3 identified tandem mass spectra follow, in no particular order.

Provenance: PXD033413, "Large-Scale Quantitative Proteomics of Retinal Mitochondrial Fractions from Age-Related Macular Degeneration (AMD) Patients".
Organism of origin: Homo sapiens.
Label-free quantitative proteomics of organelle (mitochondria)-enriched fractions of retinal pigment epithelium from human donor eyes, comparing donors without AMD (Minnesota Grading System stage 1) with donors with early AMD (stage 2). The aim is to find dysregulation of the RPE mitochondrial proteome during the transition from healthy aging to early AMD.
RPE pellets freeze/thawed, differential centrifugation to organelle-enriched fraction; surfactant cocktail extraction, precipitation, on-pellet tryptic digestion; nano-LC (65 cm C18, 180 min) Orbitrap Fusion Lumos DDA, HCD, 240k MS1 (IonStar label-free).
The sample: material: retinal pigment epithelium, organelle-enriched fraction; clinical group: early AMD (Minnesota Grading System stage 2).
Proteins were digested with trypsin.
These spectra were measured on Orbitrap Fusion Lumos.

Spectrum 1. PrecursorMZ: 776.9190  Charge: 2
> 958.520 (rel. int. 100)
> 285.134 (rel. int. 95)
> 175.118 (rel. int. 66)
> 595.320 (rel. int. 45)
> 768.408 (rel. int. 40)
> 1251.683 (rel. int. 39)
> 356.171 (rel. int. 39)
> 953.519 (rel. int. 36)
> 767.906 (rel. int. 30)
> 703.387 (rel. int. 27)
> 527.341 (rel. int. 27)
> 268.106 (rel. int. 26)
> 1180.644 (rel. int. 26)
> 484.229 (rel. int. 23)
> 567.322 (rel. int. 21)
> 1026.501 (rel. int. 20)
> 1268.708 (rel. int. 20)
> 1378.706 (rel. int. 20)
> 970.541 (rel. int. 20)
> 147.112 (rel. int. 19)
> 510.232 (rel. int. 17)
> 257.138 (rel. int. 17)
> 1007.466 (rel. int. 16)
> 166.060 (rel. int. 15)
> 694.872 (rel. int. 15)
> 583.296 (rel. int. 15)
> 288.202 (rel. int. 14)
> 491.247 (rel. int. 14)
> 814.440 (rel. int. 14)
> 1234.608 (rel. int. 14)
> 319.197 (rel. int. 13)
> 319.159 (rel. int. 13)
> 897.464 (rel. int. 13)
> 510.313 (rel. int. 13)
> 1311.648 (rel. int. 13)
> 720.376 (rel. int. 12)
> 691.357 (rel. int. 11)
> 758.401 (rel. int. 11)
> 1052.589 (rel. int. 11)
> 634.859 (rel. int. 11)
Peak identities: y1 (175.118), a2 (257.138), b2 (285.134), b3 (356.171), b4 (484.229), y4-NH3 (510.313), y4 (527.341), b5 (583.296), y11 2+ (634.859), y12-NH3 2+ (694.872), y12 2+ (703.387), precursor-H2O 2+ (767.906), precursor-NH3 2+ (768.408), b8 (897.464), y8-NH3 (953.519), y8 (970.541), b9 (1026.501), y9-NH3 (1052.589), y10-NH3 (1180.644), y11-NH3 (1251.683), y11 (1268.708), b12 (1378.706)
Possible sequences:
1. FHAQVSQVEPVRR	99%
Monoisotopic mass: 1551.8270 Da | Protein match: Protein-cysteine N-palmitoyltransferase HHAT-like protein (HHATL, Q9HCP6) | Residues: 228-240

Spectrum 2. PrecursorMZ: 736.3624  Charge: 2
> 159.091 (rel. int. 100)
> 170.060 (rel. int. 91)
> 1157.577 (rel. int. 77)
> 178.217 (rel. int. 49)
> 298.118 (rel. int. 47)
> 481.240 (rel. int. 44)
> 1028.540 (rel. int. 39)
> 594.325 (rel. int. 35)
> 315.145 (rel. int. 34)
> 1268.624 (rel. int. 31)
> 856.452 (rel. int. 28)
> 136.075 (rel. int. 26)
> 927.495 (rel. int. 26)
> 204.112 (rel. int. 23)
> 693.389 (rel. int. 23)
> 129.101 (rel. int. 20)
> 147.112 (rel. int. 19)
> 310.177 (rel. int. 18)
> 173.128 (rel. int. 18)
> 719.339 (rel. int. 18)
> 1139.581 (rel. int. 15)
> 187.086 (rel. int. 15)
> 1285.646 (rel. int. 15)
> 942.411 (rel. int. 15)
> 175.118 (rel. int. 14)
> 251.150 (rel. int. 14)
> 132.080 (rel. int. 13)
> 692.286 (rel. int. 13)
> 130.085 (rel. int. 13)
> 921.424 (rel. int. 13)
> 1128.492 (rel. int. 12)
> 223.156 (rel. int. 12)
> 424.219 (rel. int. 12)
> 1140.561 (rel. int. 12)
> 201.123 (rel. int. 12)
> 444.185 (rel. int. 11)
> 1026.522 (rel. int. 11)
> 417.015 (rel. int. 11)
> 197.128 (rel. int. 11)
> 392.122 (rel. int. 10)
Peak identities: y1-H2O (129.101), y1-NH3 (130.085), immonium Y (136.075), y1 (147.112), immonium W (159.091), b2-NH3 (298.118), y2 (310.177), b2 (315.145), y3 (424.219), b3 (444.185), y4 (481.240), y5 (594.325), y6 (693.389), y7 (856.452), y8 (927.495), y9 (1028.540), y10-H2O (1139.581), y10-NH3 (1140.561), y10 (1157.577), y11-NH3 (1268.624), y11 (1285.646)
Possible sequences:
1. WQETAYVLGNYK	99%
Monoisotopic mass: 1470.7143 Da | Protein match: RING finger protein unkempt homolog (UNK, Q9C0B0) | Residues: 206-217

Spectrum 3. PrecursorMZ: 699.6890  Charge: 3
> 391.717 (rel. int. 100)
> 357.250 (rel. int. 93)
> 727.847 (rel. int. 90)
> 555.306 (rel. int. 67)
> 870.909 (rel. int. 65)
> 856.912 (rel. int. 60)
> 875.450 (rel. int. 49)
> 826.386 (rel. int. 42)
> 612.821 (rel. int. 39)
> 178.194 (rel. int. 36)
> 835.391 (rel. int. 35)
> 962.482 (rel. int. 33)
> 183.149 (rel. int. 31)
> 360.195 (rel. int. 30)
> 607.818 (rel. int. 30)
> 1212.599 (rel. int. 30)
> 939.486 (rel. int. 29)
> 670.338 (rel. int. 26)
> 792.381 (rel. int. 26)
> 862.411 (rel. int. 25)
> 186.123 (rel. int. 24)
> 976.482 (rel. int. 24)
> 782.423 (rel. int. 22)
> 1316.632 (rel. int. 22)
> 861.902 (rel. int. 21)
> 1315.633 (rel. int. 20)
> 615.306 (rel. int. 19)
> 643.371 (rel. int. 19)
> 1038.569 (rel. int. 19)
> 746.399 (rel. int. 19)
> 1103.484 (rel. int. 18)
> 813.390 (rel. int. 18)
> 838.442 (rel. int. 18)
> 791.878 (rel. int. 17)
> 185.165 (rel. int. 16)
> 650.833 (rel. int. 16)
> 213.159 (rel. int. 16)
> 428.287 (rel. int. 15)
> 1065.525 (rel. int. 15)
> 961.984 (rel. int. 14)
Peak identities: int(VL-CO) (185.165), int(VL) (213.159), y3 (357.250), b6 2+ (391.717), y4 (428.287), b9 2+ (555.306), b10 2+ (612.821), y7 (643.371), b11 2+ (670.338), b12 2+ (727.847), b6 (782.423), b14 2+ (791.878), b14 2+ iso1 (792.381), b15-H2O 2+ (826.386), b15 2+ (835.391), b16-H2O 2+ (861.902), b16-H2O 2+ iso1 (862.411), b16 2+ (870.909), y18-H2O 2+ (961.984), y18-H2O 2+ iso1 (962.482), y11 (1103.484), y13 (1315.633), y13 iso1 (1316.632)
Possible sequences:
1. RRKPEDVLDDDDAGSAPLK	99%
Monoisotopic mass: 2096.0498 Da | Protein match: Basigin (BSG, P35613) | Residues: 348-366